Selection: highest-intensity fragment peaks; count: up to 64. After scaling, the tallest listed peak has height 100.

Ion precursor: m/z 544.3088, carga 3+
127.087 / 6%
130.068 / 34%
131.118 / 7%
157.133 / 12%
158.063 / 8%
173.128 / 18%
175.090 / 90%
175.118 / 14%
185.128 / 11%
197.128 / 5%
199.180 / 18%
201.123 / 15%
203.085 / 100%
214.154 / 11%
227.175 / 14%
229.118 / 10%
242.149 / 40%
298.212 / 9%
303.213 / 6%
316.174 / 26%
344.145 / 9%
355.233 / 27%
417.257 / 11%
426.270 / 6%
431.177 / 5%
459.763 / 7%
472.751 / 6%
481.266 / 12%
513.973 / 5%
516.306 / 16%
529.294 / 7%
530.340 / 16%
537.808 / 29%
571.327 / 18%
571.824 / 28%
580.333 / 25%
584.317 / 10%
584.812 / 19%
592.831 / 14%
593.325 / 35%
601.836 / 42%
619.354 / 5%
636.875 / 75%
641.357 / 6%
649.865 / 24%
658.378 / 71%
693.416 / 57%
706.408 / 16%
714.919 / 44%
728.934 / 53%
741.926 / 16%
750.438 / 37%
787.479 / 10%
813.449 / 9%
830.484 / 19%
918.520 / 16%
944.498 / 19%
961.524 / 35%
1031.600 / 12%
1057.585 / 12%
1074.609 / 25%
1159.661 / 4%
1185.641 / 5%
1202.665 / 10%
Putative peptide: MAILQIMK[+43.0058]ELNKR, probability 85% or other, probability 15%
Modified residues: carbamylation on K8; Molecular formula: C70H127N21O19S2; Intensity explained: 63%; Backbone bonds with an ion: 11 of 12; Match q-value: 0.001; Protein: Transcription intermediary factor 1-beta (TRIM28, Q13263); Protein's organism: Homo sapiens
Fragment annotation: b2 (203.085); a2 (175.090); y10^2 (658.378); y11^2 (714.919); y9^2 (601.836); LQ internal (242.149); y12^2 (750.438); y9-17^2 (593.325); y7 (961.524); y8^2 (537.808); ILQ internal (355.233); y8 (1074.609); y10-17^2 (649.865); y6 (830.484); y7-17 (944.498); IL-28 internal (199.180); y12-17^2 (741.926); y4 (530.340); y11-17^2 (706.408); y1 (175.118); IL internal (227.175); y9-18^2 (592.831); y7^2 (481.266); AI-28 internal (157.133); y8-17 (1057.585); y3 (417.257); AI internal (185.128); LQ-28 internal (214.154); y9 (1202.665); y6-17 (813.449); AIL internal (298.212); y8-17^2 (529.294); AILQ internal (426.270); y7-17^2 (472.751); y2 (303.213); y9-17 (1185.641)

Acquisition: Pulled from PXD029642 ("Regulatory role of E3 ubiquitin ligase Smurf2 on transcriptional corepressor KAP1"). The sample was prepared from Homo sapiens. Experimental condition: strain: HEK293T; material: cells; genotype: FLAG-KAP1 overexpression. Enzymatic digestion was performed using trypsin. Which instrument and fragmentation? Q Exactive and HCD.